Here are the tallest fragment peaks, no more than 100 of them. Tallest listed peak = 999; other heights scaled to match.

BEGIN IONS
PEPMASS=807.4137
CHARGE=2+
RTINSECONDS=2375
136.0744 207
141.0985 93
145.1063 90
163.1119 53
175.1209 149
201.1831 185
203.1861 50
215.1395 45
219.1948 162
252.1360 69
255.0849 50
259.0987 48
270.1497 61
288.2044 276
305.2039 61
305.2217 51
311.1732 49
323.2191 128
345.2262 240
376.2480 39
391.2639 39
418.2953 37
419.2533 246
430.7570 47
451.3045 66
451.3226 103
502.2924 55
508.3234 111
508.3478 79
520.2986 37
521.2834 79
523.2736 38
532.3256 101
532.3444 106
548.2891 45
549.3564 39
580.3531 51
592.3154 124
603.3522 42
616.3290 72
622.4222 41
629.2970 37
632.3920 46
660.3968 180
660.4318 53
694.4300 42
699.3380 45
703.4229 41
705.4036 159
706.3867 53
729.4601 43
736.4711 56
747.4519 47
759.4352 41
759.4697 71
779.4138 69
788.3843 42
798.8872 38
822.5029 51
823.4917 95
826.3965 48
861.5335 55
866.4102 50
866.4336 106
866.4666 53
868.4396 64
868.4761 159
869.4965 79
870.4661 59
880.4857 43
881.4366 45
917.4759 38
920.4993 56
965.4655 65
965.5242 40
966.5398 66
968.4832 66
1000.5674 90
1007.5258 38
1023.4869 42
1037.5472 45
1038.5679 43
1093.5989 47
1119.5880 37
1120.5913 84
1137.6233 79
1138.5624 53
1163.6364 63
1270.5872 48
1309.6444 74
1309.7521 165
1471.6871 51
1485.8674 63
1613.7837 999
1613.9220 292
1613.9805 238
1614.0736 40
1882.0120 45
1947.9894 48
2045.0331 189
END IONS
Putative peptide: (itraq8)-NEFMAAWDGLR
Reliability: very likely, 90%
Also possible: none
Modified residues: an iTRAQ 8-plex tag on the N-terminus; Chemical formula: C65[13C]7H108N19[15N]O20S; Monoisotopic mass: 1612.7975 Da; Cleavages seen: 7 of 10; Residues whose order the peaks leave open: F3-M4, W7-D8
Peak assignments:
mz,ion
288.20,y2
419.25,b1
345.23,y3
175.12,y1
968.48,b6
826.40,b4
548.29,b2
391.26,a1
798.89,precursor-NH3++
629.30,y5-NH3
520.30,a2

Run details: Origin (species): Arachis hypogaea. Digestion was done with trypsin. The measurements were made on TripleTOF 5600.